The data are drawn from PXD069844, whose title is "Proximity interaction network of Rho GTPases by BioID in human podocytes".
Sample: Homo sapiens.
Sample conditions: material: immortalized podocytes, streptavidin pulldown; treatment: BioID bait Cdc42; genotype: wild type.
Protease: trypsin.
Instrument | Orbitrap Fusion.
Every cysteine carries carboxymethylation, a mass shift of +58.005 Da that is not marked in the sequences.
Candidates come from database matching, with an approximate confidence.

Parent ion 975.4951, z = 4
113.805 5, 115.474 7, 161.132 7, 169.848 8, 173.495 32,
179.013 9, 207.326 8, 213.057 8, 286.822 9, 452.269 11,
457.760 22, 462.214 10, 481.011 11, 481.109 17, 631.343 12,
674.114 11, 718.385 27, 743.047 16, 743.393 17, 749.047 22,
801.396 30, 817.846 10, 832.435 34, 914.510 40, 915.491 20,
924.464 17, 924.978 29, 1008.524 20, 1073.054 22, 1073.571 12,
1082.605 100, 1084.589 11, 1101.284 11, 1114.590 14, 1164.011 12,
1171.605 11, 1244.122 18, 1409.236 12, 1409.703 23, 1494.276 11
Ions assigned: no ion series assigned
Proposed peptide: unassigned
Precursor neutral mass: 3897.951 Da